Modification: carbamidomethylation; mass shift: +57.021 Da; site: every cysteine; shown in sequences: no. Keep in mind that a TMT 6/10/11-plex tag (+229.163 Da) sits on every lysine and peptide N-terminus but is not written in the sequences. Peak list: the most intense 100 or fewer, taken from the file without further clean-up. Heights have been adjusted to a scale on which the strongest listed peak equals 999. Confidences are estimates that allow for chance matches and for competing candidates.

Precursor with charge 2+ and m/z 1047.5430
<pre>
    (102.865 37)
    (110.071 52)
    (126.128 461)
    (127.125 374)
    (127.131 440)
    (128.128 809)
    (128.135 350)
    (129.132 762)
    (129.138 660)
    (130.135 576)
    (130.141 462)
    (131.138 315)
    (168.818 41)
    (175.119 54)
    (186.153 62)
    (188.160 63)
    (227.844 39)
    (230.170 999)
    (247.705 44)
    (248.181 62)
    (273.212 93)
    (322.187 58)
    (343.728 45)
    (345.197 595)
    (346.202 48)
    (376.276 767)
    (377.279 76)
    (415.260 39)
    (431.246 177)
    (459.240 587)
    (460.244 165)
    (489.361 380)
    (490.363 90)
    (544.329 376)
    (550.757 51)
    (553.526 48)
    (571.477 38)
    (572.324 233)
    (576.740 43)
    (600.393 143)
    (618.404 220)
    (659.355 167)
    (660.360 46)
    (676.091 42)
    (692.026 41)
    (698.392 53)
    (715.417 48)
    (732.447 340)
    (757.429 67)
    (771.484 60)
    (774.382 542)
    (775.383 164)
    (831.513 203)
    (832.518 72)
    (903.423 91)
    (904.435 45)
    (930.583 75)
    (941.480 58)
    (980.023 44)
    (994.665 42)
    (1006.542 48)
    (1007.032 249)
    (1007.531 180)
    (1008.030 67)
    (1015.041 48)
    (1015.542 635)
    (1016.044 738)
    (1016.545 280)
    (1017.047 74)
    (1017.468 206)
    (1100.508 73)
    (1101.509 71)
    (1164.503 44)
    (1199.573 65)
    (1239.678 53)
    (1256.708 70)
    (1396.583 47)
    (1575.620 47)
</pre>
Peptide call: DNISDENM[Oxidation]VVNELK
ID confidence: 99%
Also possible: none
Mods: oxidation on M8 | Calculated mass: 2093.0716 Da | Error: -0.1 ppm | Matched intensity: 87% | Backbone bonds with an ion: 13 of 13 | Neutral mass: 2093.071 Da | Order taken from the database: none
Assigned peaks: 230.170 is whole tag, 128.128 is reporter ion, 376.276 is y1, 129.132 is reporter ion, 1016.044 is prec-CH4SO++ isotope, 129.138 is reporter ion, 1015.542 is prec-CH4SO++, 345.197 is b1, 459.240 is b2, 130.135 is reporter ion, 774.382 is b5, 130.141 is reporter ion, 126.128 is reporter ion, 127.131 is reporter ion, 489.361 is y2, 544.329 is a3, 127.125 is reporter ion, 128.135 is reporter ion, 732.447 is y4, 131.138 is reporter ion, 1016.545 is prec-CH4SO++ 2nd isotope, 572.324 is b3, 618.404 is y3, 1017.468 is b7, 831.513 is y5, 431.246 is a2, 659.355 is b4, 460.244 is b2 isotope, 775.383 is b5 isotope, 600.393 is y3-H2O, 903.423 is b6, 490.363 is y2 isotope, 377.279 is y1 isotope, 930.583 is y6, 1017.047 is prec-CH4SO++ 3rd isotope, 1100.508 is b8-CH4SO, 832.518 is y5 isotope, 1101.509 is b8-CH4SO isotope, 1256.708 is y9-CH4SO, 1199.573 is b9-CH4SO, 715.417 is y4-NH3, 346.202 is b1 isotope, 660.360 is b4 isotope, 1164.503 is b8

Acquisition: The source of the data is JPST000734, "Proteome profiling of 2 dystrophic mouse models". The sample under study is from Mus musculus. Conditions of this sample: strain: C57BL/6 background; material: tibialis anterior muscle; health: mixed: healthy and Duchenne muscular dystrophy models; multiplexed genotypes: wild type, mdx, mdx52 (3 mice each); fraction: IEF fraction 09. Digestion was done with trypsin. Precursors were fragmented using HCD; instrument: Q Exactive.